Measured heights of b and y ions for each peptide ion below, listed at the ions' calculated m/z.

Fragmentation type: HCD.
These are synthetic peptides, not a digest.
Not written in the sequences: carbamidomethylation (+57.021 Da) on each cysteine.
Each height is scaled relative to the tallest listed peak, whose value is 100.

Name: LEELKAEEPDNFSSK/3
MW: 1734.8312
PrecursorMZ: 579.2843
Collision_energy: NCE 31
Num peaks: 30
147.113 10 y1
234.145 17 y2
243.134 73 b2
321.177 24 y3
372.177 20 b3
397.688 58 y7²⁺
407.221 2 b7²⁺
468.245 13 y4
471.743 1 b8²⁺
485.261 6 b4
577.782 1 b10²⁺
582.288 30 y5
613.356 2 b5
626.296 46 y11²⁺
682.838 26 y12²⁺
684.393 4 b6
697.315 20 y6
747.360 42 y13²⁺
794.368 100 y7
795.370 31 b14²⁺
811.881 49 y14²⁺
813.435 8 b7
923.411 17 y8
942.478 8 b8
1052.453 20 y9
1123.490 42 y10
1154.558 1 b10
1251.585 5 y11
1268.600 1 b11
1364.669 1 y12

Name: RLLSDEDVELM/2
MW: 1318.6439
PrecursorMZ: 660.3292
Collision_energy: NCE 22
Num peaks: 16
150.058 16 y1
263.142 32 y2
270.192 1 b2
383.277 2 b3
392.185 5 y3
415.206 1 b7²⁺
464.740 10 b8²⁺
491.253 1 y4
529.262 41 b9²⁺
585.336 1 b5
585.804 24 b10²⁺
714.378 2 b6
829.405 12 b7
928.473 22 b8
1057.516 100 b9
1170.600 22 b10

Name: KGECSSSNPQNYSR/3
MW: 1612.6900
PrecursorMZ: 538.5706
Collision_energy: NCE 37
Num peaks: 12
175.119 19 y1
262.151 7 y2
382.688 64 y6²⁺
425.214 20 y3
538.227 7 b10²⁺
539.257 100 y4
562.229 7 b5
649.261 8 b6
667.316 41 y5
736.293 17 b7
764.369 78 y6
850.336 39 b8

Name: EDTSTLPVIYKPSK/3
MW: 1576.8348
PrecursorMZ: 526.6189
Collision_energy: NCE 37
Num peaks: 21
147.113 10 y1
234.145 10 y2
245.077 17 b2
311.682 2 y5²⁺
331.198 100 y3
346.124 3 b3
368.224 5 y6²⁺
417.758 4 y7²⁺
433.157 1 b4
459.293 28 y4
466.284 82 y8²⁺
522.826 7 y9²⁺
534.204 2 b5
616.866 1 y11²⁺
622.356 43 y5
647.288 2 b6
735.440 71 y6
834.508 25 y7
931.561 50 y8
1044.645 2 y9
1145.693 1 y10

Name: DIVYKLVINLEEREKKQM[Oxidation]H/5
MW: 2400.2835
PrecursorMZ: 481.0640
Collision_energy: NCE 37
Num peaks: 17
156.077 100 y1
229.118 26 b2
303.112 8 y2
328.187 5 b3
431.171 3 y3
448.563 3 y10³⁺
486.756 3 y7²⁺
524.272 2 y12³⁺
551.277 7 y8²⁺
559.266 7 y4
615.798 12 y9²⁺
672.340 16 y10²⁺
729.362 24 y11²⁺
732.429 7 b6
785.904 18 y12²⁺
835.438 11 y13²⁺
891.980 9 y14²⁺

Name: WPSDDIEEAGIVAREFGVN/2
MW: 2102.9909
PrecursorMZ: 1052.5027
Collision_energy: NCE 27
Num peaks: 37
133.061 4 y1
232.129 2 y2
284.139 21 b2
289.151 4 y3
371.171 17 b3
436.219 7 y4
486.198 16 b4
565.262 3 y5
601.225 31 b5
714.309 22 b6
721.363 21 y6
770.376 4 b14²⁺
792.400 49 y7
834.897 11 b15²⁺
843.352 19 b7
891.468 62 y8
908.431 26 b16²⁺
910.937 3 y17²⁺
936.942 14 b17²⁺
959.463 100 y18²⁺
986.476 52 b18²⁺
1004.552 15 y9
1061.574 84 y10
1100.453 4 b10
1132.611 54 y11
1213.537 14 b11
1261.654 39 y12
1312.606 8 b12
1383.643 3 b13
1390.696 51 y13
1503.780 18 y14
1539.744 2 b14
1618.807 12 y15
1668.786 3 b15
1733.834 7 y16
1820.866 15 y17
1917.919 7 y18

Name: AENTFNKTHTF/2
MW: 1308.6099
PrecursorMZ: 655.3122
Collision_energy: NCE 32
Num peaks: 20
166.086 23 y1
201.087 100 b2
267.134 57 y2
315.130 29 b3
404.193 37 y3
416.178 23 b4
498.251 14 y8²⁺
505.241 28 y4
522.249 22 b9²⁺
555.272 29 y9²⁺
563.246 10 b5
572.773 25 b10²⁺
619.794 18 y10²⁺
633.336 25 y5
747.378 52 y6
894.447 69 y7
906.432 31 b8
995.495 28 y8
1043.490 15 b9
1109.537 34 y9

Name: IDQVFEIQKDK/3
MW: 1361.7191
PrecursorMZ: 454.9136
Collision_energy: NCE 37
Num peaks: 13
147.113 27 y1
229.118 31 b2
262.140 57 y2
357.177 24 b3
390.235 63 y3
454.248 18 y7²⁺
456.245 5 b4
518.293 42 y4
625.325 4 y10²⁺
631.377 68 y5
760.420 63 y6
907.488 100 y7
1006.557 34 y8

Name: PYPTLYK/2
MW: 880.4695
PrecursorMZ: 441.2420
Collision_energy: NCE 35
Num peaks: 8
147.113 63 y1
261.123 30 b2
310.176 33 y2
311.184 19 y5²⁺
423.260 14 y3
524.308 27 y4
621.361 100 y5
784.424 25 y6

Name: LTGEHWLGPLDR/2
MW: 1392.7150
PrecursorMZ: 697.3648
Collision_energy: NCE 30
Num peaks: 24
175.119 41 y1
215.139 10 b2
272.160 2 b3
290.146 4 y2
401.203 5 b4
403.230 1 y3
419.216 3 b7²⁺
497.267 50 y8²⁺
500.283 20 y4
538.262 33 b5
557.304 100 y5
561.788 3 y9²⁺
590.299 30 y10²⁺
640.823 40 y11²⁺
670.388 86 y6
724.341 34 b6
837.425 25 b7
856.468 82 y7
894.447 8 b8
993.526 27 y8
1122.569 1 y9
1179.591 13 y10
1219.611 6 b11
1280.638 1 y11

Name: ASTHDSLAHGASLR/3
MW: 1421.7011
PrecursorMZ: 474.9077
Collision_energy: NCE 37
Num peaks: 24
159.076 4 b2
175.119 19 y1
288.203 2 y2
320.680 33 y6²⁺
356.198 6 y7²⁺
375.235 5 y3
412.741 2 y8²⁺
446.272 12 y4
456.257 6 y9²⁺
489.225 2 b10²⁺
503.294 100 y5
512.210 5 b5
513.770 7 y10²⁺
582.299 9 y11²⁺
599.242 5 b6
632.823 2 y12²⁺
640.353 28 y6
676.339 1 y13²⁺
711.390 20 y7
712.326 4 b7
783.363 4 b8
824.474 4 y8
911.506 10 y9
1026.533 10 y10

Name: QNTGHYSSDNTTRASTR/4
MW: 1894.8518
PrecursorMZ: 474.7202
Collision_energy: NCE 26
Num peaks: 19
175.119 2 y1
243.109 2 b2
269.622 2 b5²⁺
346.196 10 y6²⁺
370.183 1 y10³⁺
396.720 18 y7²⁺
453.548 5 y12³⁺
453.741 68 y8²⁺
499.234 30 y13³⁺
511.255 40 y9²⁺
518.241 54 y14³⁺
538.237 2 b5
551.924 76 y15³⁺
554.771 70 y10²⁺
589.938 37 y16³⁺
598.287 100 y11²⁺
679.818 69 y12²⁺
748.348 5 y13²⁺
776.859 4 y14²⁺

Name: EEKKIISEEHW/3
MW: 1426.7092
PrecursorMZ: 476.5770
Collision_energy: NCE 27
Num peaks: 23
205.097 25 y1
259.092 2 b2
342.156 14 y2
344.140 3 y5²⁺
371.229 1 b6²⁺
387.187 1 b3
400.682 6 y6²⁺
414.745 1 b7²⁺
479.266 2 b8²⁺
515.282 3 b4
521.272 5 y8²⁺
543.787 2 b9²⁺
585.319 14 y9²⁺
600.241 15 y4
612.317 24 b10²⁺
628.366 6 b5
649.841 4 y10²⁺
687.273 100 y5
800.357 16 y6
913.441 3 y7
957.525 1 b8
1041.536 1 y8
1086.568 3 b9